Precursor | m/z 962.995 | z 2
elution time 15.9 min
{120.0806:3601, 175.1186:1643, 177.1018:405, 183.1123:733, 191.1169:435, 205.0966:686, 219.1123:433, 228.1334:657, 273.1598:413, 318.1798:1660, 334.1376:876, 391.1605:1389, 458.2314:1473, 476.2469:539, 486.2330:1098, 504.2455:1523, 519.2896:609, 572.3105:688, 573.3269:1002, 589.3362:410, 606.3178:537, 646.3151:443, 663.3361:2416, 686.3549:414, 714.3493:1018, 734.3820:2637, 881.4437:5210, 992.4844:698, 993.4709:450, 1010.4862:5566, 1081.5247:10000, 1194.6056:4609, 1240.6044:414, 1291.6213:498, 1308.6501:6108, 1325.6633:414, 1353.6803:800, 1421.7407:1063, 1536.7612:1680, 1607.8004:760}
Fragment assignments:
- y1+ +R, 175.12
- y5+, 519.29
- y6+ +S, 606.32
- y7+ +G, 663.34
- y8+ +A, 734.38
- y9+ +F, 881.44
- y10+ +E, 1010.49
- y11+ +A, 1081.52
- y12+ +L, 1194.61
- y13+ +N, 1308.65
- y14+ +L, 1421.74
- y15+ +D, 1536.76
- y16+ +A, 1607.80
- b3+ +LGF, 318.18
- b5+ +AD, 504.25
- y7-NH3+, 646.32
- y10-H2O+, 992.48
- y10-NH3+, 993.47
- y13-NH3+, 1291.62
- b5-H2O+, 486.23
- b7-NH3+, 714.35
- a5+, 476.25
- internal-GF-CO, 177.10
- internal-FA-CO, 191.12
- internal-GF, 205.10
- internal-FA, 219.11
- internal-LN, 228.13
- internal-FAD, 334.14
- internal-GFAD, 391.16
- imm(F), 120.08
Sequence: LGFADLNLAEFAGSGSTVR
ID confidence: 0.99
Alternatives: none close
Backbone bonds with an ion: 13 of 18; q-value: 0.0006; Observed mass: 1923.975 Da

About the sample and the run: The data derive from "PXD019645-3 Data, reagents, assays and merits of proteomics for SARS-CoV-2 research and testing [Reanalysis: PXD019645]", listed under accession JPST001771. Recorded for this sample: material: cells. The protease used was trypsin. Instrument = Orbitrap Fusion Lumos.